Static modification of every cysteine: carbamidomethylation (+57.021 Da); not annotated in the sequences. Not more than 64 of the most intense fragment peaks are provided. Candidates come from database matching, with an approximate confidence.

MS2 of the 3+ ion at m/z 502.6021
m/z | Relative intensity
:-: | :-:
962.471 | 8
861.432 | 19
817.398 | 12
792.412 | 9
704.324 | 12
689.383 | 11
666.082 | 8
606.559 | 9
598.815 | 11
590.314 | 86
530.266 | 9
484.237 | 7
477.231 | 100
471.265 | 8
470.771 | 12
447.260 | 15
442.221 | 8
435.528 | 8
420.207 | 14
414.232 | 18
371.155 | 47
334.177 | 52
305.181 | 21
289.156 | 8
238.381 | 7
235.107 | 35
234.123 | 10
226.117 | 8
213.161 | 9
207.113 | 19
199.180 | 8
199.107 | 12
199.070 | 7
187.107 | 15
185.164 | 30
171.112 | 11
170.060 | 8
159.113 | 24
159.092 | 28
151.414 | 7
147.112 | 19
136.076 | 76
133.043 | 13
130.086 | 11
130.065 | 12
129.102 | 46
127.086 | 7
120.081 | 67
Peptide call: YAVLPTGDVIGDSAK, 0.99
Mass error: +4.7 ppm; Intensity explained: 66%; Bond coverage: 11 of 14; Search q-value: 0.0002; Protein: Alpha-2-macroglobulin (A2M, P01023); Protein positions: 543-557; Species: Homo sapiens; Precursor neutral mass: 1504.784 Da
Ions assigned:
mz,ion
129.102,y1-H2O
130.086,y1-NH3
136.076,Imm-Y
147.112,y1
171.112,internal AV
185.164,internal VL-CO
199.107,internal PT
207.113,a2
213.161,internal VL
235.107,b2
305.181,y3
334.177,b3
371.155,internal PTGD
420.207,y4
447.260,b4
477.231,y5
530.266,y11++
590.314,y6
689.383,y7
817.398,b8
861.432,y9
962.471,y10

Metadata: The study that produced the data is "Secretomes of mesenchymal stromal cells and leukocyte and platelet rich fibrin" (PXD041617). Species: Homo sapiens. The study compares the secreted proteome of human bone marrow mesenchymal stromal cells with that of leukocyte- and platelet-rich fibrin, an established growth-factor therapy, in the context of wound healing and regeneration. Conditioned media from three donors per group were analysed by label-free quantitative proteomics, with an additional pooled sample per group. Conditioned media (48 h supplement-free culture or L-PRF), 3 kDa ultrafiltration, BCA assay, 10 µg protein trypsin digested; 0.5 µg peptides on Ultimate 3000 nano-LC with Orbitrap Exploris 480, label-free quantitation. Sample conditions: material: L-PRF conditioned medium; extract: conditioned medium, 3 kDa ultrafiltration. Digest: trypsin. Fragmentation method: HCD.